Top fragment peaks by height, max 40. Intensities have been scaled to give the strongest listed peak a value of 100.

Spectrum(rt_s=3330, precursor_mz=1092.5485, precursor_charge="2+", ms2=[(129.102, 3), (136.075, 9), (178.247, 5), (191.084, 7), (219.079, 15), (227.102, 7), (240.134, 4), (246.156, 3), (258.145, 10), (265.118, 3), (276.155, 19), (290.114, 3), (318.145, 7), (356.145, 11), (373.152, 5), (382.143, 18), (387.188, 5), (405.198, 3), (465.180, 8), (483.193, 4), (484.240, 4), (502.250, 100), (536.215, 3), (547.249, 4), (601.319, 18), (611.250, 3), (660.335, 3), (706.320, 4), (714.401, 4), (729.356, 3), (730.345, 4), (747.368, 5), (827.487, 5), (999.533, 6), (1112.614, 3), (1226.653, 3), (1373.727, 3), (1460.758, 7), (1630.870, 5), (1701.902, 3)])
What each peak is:
m/z 129.10: y1-18
m/z 136.08: Imm-Y
m/z 191.08: a2
m/z 219.08: b2
m/z 227.10: int. PE
m/z 258.15: y2-18
m/z 265.12: int. YT
m/z 276.16: y2
m/z 318.15: b3-64
m/z 356.15: int. PEE
m/z 382.14: b3
m/z 387.19: y3-18
m/z 405.20: y3
m/z 465.18: b4-18
m/z 483.19: b4
m/z 484.24: y4-18
m/z 502.25: y4
m/z 536.22: b5-18
m/z 547.25: b6-64
m/z 601.32: y5
m/z 611.25: b6
m/z 660.34: b7-64
m/z 706.32: b7-18
m/z 714.40: y6
m/z 747.37: b8-64
m/z 827.49: y7
m/z 999.53: y9
m/z 1112.61: y10
m/z 1226.65: y11
m/z 1373.73: y12
m/z 1460.76: y13
m/z 1630.87: y15
m/z 1701.90: y16
Peptide: M[Oxidation]AYTAGLSFNLGDIIVPEEK (firm)
PTMs: oxidation on M1; Elemental formula: C98H154N22O32S; Calculated monoisotopic mass: 2183.0820 Da; Error: +0.2 ppm; Intensity explained: 92%; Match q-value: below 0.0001

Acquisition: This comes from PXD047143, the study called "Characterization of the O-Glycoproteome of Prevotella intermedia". Origin (species): Prevotella intermedia ATCC 25611 = DSM 20706. Recorded for this sample: strain: ATCC 25611. Proteins were subjected to digestion with trypsin. Note that the instrument was Orbitrap Fusion Lumos.